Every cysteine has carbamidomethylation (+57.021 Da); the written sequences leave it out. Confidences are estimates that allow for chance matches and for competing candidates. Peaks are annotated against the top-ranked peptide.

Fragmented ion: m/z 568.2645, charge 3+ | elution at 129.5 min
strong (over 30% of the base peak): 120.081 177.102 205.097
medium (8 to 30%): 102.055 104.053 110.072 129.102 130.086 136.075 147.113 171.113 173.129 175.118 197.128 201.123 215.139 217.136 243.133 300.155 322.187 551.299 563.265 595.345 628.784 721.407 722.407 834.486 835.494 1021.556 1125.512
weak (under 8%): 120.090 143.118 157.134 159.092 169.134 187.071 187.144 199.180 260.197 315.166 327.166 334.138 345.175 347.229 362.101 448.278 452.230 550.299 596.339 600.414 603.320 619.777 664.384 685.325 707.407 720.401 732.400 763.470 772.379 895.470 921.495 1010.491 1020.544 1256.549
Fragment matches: 147.11 is y1 +K, 260.20 is y2 +I, 347.23 is y3 +S, 448.28 is y4 +T, 595.35 is y5 +F, 732.40 is y6 +H, 895.47 is y7 +Y, 1010.49 is y8 +D, 1125.51 is y9 +D, 563.27 is y9²⁺, 1256.55 is y10 +M, 628.78 is y10²⁺, 685.33 is y11²⁺ +L, 205.10 is b2 +GF, 334.14 is b3 +E, 129.10 is y1-H2O, 130.09 is y1-NH3, 619.78 is y10-H2O²⁺, 177.10 is a2, 173.13 is internal SI-CO, 201.12 is internal SI, 215.14 is internal EL-CO, 243.13 is internal EL, 362.10 is internal MDD, 102.06 is immonium E, 104.05 is immonium M, 110.07 is immonium H, 120.08 is immonium F, 136.08 is immonium Y
Proposed peptides:
  GFELMDDYHFTSIK (prob. 99%)
PTMs: none; Chemical formula: C78H111N17O24S; Intensity explained: 63%; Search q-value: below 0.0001; Taxon: Homo sapiens; Neutral mass: 1701.772 Da

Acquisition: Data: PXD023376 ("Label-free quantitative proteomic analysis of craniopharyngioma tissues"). Sampled organism(s): Homo sapiens. Recorded for this sample: material: tumor tissue; clinical group: papillary craniopharyngioma. Protein cleavage by trypsin. Measured on Q Exactive Plus (HCD).